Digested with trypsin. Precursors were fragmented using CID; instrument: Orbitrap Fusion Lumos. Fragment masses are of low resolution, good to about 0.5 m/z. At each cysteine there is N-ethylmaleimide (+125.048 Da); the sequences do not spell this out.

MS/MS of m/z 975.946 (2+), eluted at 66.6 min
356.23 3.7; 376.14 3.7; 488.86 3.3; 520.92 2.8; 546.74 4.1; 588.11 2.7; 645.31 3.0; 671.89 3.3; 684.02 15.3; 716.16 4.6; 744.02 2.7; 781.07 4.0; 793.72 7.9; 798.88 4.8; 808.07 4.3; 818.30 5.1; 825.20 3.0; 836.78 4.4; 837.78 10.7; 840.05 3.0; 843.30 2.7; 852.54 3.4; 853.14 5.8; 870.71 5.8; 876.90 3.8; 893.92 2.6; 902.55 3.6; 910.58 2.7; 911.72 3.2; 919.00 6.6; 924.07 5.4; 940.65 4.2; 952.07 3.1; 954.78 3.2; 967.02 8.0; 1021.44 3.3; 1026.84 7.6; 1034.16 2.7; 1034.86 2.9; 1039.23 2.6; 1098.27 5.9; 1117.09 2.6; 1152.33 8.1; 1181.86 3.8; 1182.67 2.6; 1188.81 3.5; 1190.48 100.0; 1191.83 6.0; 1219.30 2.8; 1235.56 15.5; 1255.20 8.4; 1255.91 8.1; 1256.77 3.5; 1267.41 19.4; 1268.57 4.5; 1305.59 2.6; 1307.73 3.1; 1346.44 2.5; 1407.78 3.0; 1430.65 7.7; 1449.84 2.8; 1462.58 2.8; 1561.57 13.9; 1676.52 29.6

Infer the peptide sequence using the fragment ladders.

The precursor, m/z 975.946 with charge state 2+, has neutral mass 1949.877 Da.

y ladder, starting at 19.018 for water plus a proton, read from the C-terminus:
y(n) 520.92: +501.90 = residues not identified by this step
y(n) 684.02: +163.10 = Y
y(n) 1098.27: +414.25 = possibly C(+125.05) + W
y(n) 1235.56: +137.29 = H
y(n) 1462.58: +227.02 = possibly A + R, or K/Q + V, or L/I + N
Remainder from the last y ion to MH+: 488.30 = residues not identified by this step

Take a proton (1.007) as the start and read the b series from the N-terminus:
b(n) 488.86: +487.85 = residues not identified by this step
b(n) 588.11: +99.25 = V
b(n) 716.16: +128.05 = K/Q
b(n) 853.14: +136.98 = H
b(n) 924.07: +70.93 = A
b(n) 1039.23: +115.16 = D
b(n) 1152.33: +113.10 = L/I
b(n) 1267.41: +115.08 = D
b(n) 1430.65: +163.24 = Y
b(n) 1561.57: +130.92 = M
b(n) 1676.52: +114.95 = D
Delta mass, final b ion to full peptide (MH+ minus water): 256.35 = possibly K/Q + K/Q

That gives <487.85>V(K/Q)HADLDYMD<256.35>; these steps do not settle the rest. L stands for leucine or isoleucine, which have the same mass.

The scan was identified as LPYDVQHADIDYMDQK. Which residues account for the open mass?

LPYD weighs 488.227, for the gap of 487.85.
QK weighs 256.154, for the gap of 256.35.
Whole peptide: calculated 1949.883 Da, measured 1949.877.

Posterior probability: 0.99
Peak annotations: b14 1676.52, b11 1267.41, y10 1235.56, y5 684.02, b13 1561.57, b10 1152.33, precursor-H2O^2+ 967.02, b12 1430.65, y9 1098.27, b7 853.14, y14^2+ 870.71, b8 924.07, b6 716.16, b11 isotope 1268.57, b4 488.86, a7 825.20, y4 520.92, y12 1462.58, b5 588.11, b9 1039.23, y11-NH3 1346.44